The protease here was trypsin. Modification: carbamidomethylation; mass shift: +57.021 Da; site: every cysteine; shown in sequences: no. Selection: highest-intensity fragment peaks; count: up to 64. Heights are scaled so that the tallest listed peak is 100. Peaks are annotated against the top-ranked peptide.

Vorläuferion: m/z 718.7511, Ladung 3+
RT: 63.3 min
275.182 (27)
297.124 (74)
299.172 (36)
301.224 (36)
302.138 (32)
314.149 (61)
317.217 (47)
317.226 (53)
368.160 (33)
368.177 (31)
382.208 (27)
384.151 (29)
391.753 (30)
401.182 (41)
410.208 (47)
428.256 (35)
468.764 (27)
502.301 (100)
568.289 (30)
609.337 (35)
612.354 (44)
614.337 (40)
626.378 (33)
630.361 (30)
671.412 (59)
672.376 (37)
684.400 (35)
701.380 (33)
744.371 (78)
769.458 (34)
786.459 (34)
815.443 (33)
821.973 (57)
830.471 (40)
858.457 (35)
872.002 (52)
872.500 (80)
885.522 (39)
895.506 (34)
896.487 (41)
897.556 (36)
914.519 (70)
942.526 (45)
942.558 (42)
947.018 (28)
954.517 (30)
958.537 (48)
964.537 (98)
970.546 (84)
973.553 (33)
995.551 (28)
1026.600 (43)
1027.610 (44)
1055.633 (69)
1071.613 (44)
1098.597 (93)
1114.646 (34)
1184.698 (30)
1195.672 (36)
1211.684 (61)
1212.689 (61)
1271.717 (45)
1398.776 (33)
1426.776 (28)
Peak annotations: 317.22: y3; 502.30: y5; 630.36: y6; 830.47: y8; 958.54: y9; 1071.61: y10; 1184.70: y11; 872.00: y16++; 964.54: y18++; 970.55: b9; 428.26: y4-NH3; 769.46: y14-NH3++; 995.55: b19-H2O++; 299.17: int(LGQ); 302.14: int(SVD); 314.15: int(QGQ); 401.18: int(SQGQ); 872.50: y16++ 13C
Leading candidate: LLGQTSVDRLLQLSQGQAVK
Reliability: 90%
Precursor mass error: +6.8 ppm
Share of listed intensity explained: 32%